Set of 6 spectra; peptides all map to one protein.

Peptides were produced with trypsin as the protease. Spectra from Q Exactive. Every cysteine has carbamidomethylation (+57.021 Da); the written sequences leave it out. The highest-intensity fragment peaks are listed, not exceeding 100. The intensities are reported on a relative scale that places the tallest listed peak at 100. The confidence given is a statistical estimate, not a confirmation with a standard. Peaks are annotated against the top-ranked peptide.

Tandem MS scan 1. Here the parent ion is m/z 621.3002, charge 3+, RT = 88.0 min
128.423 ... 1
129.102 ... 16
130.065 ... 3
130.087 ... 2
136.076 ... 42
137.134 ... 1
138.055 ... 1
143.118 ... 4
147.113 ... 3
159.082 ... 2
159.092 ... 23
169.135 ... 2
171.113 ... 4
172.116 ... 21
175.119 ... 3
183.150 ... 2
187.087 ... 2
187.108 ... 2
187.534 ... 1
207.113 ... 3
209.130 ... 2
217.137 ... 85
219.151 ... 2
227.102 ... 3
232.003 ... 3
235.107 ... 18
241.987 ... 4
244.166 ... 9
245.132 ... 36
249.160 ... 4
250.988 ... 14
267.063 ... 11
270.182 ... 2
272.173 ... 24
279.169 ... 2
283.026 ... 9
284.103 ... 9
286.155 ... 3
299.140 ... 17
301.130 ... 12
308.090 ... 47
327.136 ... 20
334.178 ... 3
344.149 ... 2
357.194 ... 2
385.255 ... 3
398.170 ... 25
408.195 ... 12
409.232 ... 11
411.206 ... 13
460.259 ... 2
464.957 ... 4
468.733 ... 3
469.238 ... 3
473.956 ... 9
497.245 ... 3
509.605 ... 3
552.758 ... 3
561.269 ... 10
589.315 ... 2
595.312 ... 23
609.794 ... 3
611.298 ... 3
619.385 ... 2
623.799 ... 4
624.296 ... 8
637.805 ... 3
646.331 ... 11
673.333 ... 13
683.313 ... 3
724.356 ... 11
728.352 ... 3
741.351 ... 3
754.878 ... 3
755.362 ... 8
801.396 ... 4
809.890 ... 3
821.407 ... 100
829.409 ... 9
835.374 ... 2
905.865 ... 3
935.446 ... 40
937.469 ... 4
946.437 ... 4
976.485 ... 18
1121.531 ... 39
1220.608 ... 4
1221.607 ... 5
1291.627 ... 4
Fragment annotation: 175.119 (y(1)) | 272.173 (y(2)) | 409.232 (y(3)) | 595.312 (y(4)) | 724.356 (y(5)) | 821.407 (y(6)) | 411.206 (y(6)++) | 935.446 (y(7)) | 1121.531 (y(8)) | 561.269 (y(8)++) | 1220.608 (y(9)) | 1291.627 (y(10)) | 245.132 (b(2)) | 408.195 (b(3)) | 552.758 (y(8)-NH3++) | 637.805 (y(10)-NH3++) | 217.137 (a(2)) | 143.118 (int. AV-CO) | 171.113 (int. AV) | 207.113 (int. YA-CO) | 227.102 (int. PE) | 235.107 (int. YA) | 286.155 (int. VW) | 299.140 (int. YY-CO) | 301.130 (int. WN) | 327.136 (int. YY) | 334.178 (int. YAV) | 357.194 (int. AVW) | 398.170 (int. YYA) | 497.245 (int. YYAV) | 136.076 (imm. Y) | 159.092 (imm. W) | 1221.607 (y(9) isotope)
Sequences that fit:
1. MLYYAVWNPEWHPR (confidence 99%)

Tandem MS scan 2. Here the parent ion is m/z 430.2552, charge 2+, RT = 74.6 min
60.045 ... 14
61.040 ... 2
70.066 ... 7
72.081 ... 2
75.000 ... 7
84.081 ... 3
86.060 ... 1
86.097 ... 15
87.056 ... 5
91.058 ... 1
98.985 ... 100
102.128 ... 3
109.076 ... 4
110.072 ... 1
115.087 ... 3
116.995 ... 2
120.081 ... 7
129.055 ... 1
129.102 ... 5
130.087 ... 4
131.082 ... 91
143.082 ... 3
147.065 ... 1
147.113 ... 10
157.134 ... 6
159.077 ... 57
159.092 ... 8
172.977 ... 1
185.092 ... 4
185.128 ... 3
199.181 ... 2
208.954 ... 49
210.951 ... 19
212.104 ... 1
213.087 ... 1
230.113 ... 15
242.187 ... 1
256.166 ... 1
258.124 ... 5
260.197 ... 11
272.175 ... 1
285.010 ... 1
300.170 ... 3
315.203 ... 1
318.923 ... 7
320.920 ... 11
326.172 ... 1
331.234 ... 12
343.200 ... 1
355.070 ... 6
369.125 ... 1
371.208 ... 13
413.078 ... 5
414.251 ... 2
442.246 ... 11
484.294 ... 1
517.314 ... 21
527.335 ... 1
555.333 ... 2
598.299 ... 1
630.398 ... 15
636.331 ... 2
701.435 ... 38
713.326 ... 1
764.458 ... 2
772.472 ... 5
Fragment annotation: 147.113 (y(1)) | 260.197 (y(2)) | 331.234 (y(3)) | 517.314 (y(4)) | 630.398 (y(5)) | 701.435 (y(6)) | 772.472 (y(7)) | 159.077 (b(2)) | 230.113 (b(3)) | 343.200 (b(4)) | 129.102 (y(1)-H2O) | 130.087 (y(1)-NH3) | 242.187 (y(2)-H2O) | 212.104 (b(3)-H2O) | 60.045 (a(1)) | 131.082 (a(2)) | 315.203 (a(4)) | 115.087 (int. AA-CO) | 143.082 (int. AA) | 157.134 (int. AL-CO) | 185.128 (int. AL) | 256.166 (int. AAL) | 258.124 (int. WA) | 272.175 (int. LW-CO) | 300.170 (int. LW) | 371.208 (int. ALW) | 442.246 (int. AALW) | 484.294 (int. LWAL) | 84.081 (imm. K-NH3) | 86.097 (imm. L/I) | 159.092 (imm. W)
Sequences that fit:
1. SAALWALK (confidence 99%)

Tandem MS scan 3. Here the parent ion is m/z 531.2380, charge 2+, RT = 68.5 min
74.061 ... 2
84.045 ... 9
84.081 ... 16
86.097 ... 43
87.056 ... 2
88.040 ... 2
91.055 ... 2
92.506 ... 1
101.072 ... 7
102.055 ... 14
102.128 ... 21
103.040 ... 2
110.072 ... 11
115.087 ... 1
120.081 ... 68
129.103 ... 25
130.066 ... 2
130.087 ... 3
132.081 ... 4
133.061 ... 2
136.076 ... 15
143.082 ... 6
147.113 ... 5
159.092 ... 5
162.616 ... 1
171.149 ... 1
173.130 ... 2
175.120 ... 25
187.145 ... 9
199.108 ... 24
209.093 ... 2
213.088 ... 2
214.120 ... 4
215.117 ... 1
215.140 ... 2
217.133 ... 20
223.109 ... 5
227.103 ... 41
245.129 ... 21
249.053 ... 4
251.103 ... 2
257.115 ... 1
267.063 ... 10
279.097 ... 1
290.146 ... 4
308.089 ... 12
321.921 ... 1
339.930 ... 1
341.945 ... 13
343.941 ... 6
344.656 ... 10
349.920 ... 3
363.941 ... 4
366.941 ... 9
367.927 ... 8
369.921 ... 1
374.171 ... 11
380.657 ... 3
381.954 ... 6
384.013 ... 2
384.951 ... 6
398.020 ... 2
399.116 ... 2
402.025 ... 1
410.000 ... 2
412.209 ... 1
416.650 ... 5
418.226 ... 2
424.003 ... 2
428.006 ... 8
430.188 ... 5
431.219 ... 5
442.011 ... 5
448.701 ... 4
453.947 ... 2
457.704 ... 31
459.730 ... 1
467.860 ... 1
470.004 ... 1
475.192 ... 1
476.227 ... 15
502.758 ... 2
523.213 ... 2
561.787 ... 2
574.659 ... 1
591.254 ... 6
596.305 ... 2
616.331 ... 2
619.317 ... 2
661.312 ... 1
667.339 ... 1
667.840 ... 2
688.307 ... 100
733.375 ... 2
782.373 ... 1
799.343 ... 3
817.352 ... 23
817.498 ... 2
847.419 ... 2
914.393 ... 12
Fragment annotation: 175.120 (y(1)) | 290.146 (y(2)) | 476.227 (y(3)) | 591.254 (y(4)) | 688.307 (y(5)) | 344.656 (y(5)++) | 817.352 (y(6)) | 914.393 (y(7)) | 457.704 (y(7)++) | 245.129 (b(2)) | 374.171 (b(3)) | 799.343 (y(6)-H2O) | 448.701 (y(7)-H2O++) | 217.133 (a(2)) | 199.108 (int. PE-CO) | 209.093 (int. PE-H2O) | 213.088 (int. PD) | 227.103 (int. PE) | 84.045 (imm. E-H2O) | 88.040 (imm. D) | 102.055 (imm. E) | 120.081 (imm. F) | 159.092 (imm. W)
Sequences that fit:
1. FPEPDWDR (confidence 99%)

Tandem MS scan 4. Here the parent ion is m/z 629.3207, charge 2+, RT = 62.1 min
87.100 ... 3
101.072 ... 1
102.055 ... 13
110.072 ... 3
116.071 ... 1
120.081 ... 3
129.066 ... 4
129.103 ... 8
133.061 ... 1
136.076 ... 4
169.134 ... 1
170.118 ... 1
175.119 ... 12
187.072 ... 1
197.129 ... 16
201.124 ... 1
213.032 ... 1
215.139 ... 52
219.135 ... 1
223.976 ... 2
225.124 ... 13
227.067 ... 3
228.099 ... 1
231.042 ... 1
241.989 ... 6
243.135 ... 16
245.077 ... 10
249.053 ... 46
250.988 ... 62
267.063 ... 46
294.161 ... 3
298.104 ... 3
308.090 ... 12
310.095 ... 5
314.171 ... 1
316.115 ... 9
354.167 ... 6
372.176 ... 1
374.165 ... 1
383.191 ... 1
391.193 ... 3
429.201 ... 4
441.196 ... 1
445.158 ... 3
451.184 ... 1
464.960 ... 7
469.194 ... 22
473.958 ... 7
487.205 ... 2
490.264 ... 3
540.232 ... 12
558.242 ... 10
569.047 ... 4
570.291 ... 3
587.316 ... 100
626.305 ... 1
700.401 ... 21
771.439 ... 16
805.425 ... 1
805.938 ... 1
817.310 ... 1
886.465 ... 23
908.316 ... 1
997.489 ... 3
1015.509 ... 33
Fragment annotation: 175.119 (y(1)) | 391.193 (y(3)) | 490.264 (y(4)) | 587.316 (y(5)) | 294.161 (y(5)++) | 700.401 (y(6)) | 771.439 (y(7)) | 886.465 (y(8)) | 1015.509 (y(9)) | 243.135 (b(2)) | 372.176 (b(3)) | 487.205 (b(4)) | 558.242 (b(5)) | 374.165 (y(3)-NH3) | 570.291 (y(5)-NH3) | 997.489 (y(9)-H2O) | 225.124 (b(2)-H2O) | 354.167 (b(3)-H2O) | 469.194 (b(4)-H2O) | 540.232 (b(5)-H2O) | 102.055 (a(1)) | 215.139 (a(2)) | 169.134 (int. PV-CO) | 187.072 (int. DA) | 197.129 (int. PV) | 201.124 (int. VT) | 227.067 (int. ED-H2O) | 245.077 (int. ED) | 298.104 (int. EDA-H2O) | 316.115 (int. EDA) | 429.201 (int. IEDA)
Sequences that fit:
1. EIEDALPVTDR (confidence 99%)

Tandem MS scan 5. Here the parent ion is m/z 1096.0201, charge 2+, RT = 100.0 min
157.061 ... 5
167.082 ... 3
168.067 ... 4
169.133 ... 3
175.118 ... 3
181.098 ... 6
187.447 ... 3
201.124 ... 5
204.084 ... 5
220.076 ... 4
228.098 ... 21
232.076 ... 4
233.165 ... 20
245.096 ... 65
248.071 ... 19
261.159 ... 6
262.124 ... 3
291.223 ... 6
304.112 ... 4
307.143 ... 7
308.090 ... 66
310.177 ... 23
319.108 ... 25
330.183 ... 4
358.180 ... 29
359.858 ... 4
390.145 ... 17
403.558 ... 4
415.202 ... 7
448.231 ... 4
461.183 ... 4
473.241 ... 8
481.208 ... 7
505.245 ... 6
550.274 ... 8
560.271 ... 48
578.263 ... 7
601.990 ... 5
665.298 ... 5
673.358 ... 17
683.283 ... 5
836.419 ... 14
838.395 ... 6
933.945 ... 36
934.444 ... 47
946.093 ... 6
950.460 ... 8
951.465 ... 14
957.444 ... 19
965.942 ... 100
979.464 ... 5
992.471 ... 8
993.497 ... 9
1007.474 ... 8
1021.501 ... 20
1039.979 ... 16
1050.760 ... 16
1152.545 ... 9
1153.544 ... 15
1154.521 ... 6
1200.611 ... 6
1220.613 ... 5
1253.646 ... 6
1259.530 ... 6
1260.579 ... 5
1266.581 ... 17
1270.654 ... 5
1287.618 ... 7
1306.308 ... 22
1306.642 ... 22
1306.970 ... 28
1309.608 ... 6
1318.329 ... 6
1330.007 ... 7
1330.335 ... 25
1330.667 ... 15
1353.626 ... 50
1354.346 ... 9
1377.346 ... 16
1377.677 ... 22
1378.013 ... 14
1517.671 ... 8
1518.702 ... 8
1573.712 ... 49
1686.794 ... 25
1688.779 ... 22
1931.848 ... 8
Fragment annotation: 310.177 (y(2)) | 473.241 (y(3)) | 560.271 (y(4)) | 673.358 (y(5)) | 836.419 (y(6)) | 950.460 (y(7)) | 1021.501 (y(8)) | 1152.545 (y(9)) | 1266.581 (y(10)) | 1353.626 (y(11)) | 1573.712 (y(13)) | 1686.794 (y(14)) | 965.942 (y(16)++) | 261.159 (b(2)) | 505.245 (b(4)) | 1518.702 (b(13)) | 933.945 (y(16)-CH4SO++) | 957.444 (y(16)-NH3++) | 233.165 (a(2)) | 358.180 (int. PM(ox)L) | 415.202 (int. PM(ox)LG) | 578.263 (int. PM(ox)LGY) | 665.298 (int. PM(ox)LGYS) | 934.444 (y(16)-CH4SO++ isotope)
Sequences that fit:
1. IFPM(ox)LGYSNMANYISYYK (confidence 99%)

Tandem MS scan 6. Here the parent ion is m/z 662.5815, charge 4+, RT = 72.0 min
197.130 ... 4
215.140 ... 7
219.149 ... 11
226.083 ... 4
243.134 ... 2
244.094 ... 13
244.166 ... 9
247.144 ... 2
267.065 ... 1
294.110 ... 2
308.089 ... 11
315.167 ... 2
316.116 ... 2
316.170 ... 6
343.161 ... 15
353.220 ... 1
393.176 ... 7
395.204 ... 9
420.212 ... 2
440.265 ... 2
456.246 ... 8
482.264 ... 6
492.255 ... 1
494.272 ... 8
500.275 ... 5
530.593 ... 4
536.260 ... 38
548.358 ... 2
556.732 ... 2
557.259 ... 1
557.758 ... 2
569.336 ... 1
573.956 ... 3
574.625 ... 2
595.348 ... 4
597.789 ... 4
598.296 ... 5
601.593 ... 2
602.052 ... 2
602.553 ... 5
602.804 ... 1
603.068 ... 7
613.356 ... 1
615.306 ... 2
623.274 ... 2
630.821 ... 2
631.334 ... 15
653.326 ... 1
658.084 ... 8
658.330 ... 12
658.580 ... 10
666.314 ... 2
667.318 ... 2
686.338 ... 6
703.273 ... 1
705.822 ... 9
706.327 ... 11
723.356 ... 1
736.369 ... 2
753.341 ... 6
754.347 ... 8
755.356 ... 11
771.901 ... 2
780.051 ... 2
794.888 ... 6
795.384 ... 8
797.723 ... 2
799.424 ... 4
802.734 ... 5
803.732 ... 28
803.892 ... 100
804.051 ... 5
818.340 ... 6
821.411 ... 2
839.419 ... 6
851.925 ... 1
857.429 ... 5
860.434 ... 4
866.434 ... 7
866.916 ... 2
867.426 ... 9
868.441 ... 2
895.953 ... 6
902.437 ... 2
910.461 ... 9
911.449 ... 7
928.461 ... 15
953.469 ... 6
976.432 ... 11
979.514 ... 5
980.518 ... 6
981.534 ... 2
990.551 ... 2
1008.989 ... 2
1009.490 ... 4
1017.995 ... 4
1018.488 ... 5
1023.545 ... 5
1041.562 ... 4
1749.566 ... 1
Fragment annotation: 395.204 (y(3)) | 494.272 (y(4)) | 631.334 (y(5)) | 316.170 (y(5)++) | 597.789 (y(9)++) | 705.822 (y(11)++) | 755.356 (y(12)++) | 803.892 (y(13)++) | 536.260 (y(13)+++) | 860.434 (y(14)++) | 573.956 (y(14)+++) | 895.953 (y(15)++) | 953.469 (y(16)++) | 1017.995 (y(17)++) | 602.052 (y(20)++++) | 243.134 (b(2)) | 500.275 (b(4)) | 613.356 (b(5)) | 857.429 (b(7)) | 928.461 (b(8)) | 1041.562 (b(9)) | 1008.989 (b(17)++) | 794.888 (y(13)-H2O++) | 795.384 (y(13)-NH3++) | 851.925 (y(14)-NH3++) | 353.220 (b(3)-H2O) | 482.264 (b(4)-H2O) | 595.348 (b(5)-H2O) | 839.419 (b(7)-H2O) | 420.212 (b(7)-H2O++) | 910.461 (b(8)-H2O) | 911.449 (b(8)-NH3) | 1023.545 (b(9)-H2O) | 215.140 (a(2)) | 658.084 (precursor-H2O++++) | 658.330 (precursor-NH3++++) | 197.130 (int. PV) | 316.116 (int. EDA) | 598.296 (y(9)++ isotope) | 658.580 (precursor-NH3++++ isotope) | 706.327 (y(11)++ isotope) | 1009.490 (b(17)++ isotope)
Sequences that fit:
1. ELKEIEDALPVTDREYDHVYGR (confidence 99%)

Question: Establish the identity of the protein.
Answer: Hemelipoglycoprotein, putative (IscW_ISCW012424, B7QGE3, Ixodes scapularis).

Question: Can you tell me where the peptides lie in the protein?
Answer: SAALWALK (334-341), ELKEIEDALPVTDREYDHVYGR (542-563), EIEDALPVTDR (545-555), MLYYAVWNPEWHPR (806-819), FPEPDWDR (931-938), IFPMLGYSNMANYISYYK (1124-1141).

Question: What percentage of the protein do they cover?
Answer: A total of 70 of 1325 residues (5%).